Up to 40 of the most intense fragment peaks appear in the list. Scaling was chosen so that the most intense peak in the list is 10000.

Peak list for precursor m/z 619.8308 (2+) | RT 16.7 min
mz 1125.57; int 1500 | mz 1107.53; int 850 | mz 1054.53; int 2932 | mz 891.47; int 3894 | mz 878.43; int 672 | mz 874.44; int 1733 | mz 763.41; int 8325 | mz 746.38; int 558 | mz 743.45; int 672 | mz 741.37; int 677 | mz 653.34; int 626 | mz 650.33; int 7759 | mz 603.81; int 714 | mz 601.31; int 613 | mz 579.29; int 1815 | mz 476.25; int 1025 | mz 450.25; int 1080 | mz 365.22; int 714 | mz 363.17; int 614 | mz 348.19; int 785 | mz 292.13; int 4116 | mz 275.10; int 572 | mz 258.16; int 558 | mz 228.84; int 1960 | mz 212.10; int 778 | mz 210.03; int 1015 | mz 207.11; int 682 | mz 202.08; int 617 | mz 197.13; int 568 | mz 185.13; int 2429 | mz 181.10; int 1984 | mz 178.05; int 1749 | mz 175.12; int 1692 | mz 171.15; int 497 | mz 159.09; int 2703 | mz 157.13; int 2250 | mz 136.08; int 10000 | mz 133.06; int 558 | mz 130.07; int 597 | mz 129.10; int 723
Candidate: LAYQIAEQFR
Estimated confidence: secure
PTMs: none | Elemental formula: C57H87N15O16 | Calculated monoisotopic mass: 1237.6455 Da | Precursor error: +1.2 ppm | Share of listed intensity explained: 71% | Cleavages seen: 8 of 9 | Protein match: Probable ATP-dependent RNA helicase DDX49 (DDX49, Q9Y6V7) | Protein positions: 82-91 | Organism: Homo sapiens
Fragment matches: y1 175.12 | y3 450.25 | y4 579.29 | y5 650.33 | y6 763.41 | y7 891.47 | y8 1054.53 | y9 1125.57 | b2 185.13 | b3 348.19 | b4 476.25 | y6-NH3 746.38 | y7-NH3 874.44 | a2 157.13 | internal YQ 292.13 | internal AYQ 363.17 | immonium Y 136.08

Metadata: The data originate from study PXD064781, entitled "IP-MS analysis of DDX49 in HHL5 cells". Biological source: Homo sapiens. Sample conditions: strain: HHL5; material: hepatocyte cell line cells; treatment: oleic acid/palmitic acid; time: 24 h; extract: anti-Flag immunoprecipitation, SDS-PAGE lane. Enzyme: trypsin. MS instrument: Orbitrap Exploris 480 | fragmentation: HCD.